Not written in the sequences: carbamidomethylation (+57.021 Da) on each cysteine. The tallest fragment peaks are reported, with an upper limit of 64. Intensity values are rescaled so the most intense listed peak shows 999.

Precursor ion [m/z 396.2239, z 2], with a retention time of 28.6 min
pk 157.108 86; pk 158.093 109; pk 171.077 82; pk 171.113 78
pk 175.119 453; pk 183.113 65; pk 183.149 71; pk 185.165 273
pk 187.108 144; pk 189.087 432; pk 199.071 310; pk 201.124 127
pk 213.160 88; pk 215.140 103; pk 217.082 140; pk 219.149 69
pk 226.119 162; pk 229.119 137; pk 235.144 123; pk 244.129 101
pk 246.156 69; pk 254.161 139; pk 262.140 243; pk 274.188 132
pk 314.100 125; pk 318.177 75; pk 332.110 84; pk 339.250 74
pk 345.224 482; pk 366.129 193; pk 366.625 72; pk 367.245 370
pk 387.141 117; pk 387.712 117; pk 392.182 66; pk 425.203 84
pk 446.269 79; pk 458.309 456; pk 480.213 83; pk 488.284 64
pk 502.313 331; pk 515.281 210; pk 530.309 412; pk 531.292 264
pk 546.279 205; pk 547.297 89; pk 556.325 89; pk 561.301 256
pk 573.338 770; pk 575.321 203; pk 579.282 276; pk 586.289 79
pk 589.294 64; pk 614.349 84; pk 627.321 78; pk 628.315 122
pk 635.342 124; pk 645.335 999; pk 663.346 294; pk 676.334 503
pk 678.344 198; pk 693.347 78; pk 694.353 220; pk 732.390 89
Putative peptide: LFEGGIR (prob. 0.90)
Modifications: none; Elemental formula: C36H58N10O10; Matched intensity: 14%; From protein: UPF0166 protein aq_448 (aq_448, O66756); Protein positions: 23-29; Taxon: Aquifex aeolicus; Order taken from the database: E3-G4, G5-I6
Explained peaks: 175.119 y1 +R; 345.224 y3 +GI; 531.292 y5 +EG; 678.344 y6 +F; 157.108 y1-H2O; 158.093 y1-NH3; 387.712 prec-NH3^2+

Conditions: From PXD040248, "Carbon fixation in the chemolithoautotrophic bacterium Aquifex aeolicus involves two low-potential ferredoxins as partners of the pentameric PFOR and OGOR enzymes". Organism: Aquifex aeolicus. Sample details: strain: VF5; material: cells; medium: SME mineral medium with thiosulfate under H2/CO2; time: late exponential phase; extract: total protein extract (5% SDS), S-Trap digestion. The proteins underwent trypsin digestion. Spectra were recorded on Q Exactive using HCD fragmentation.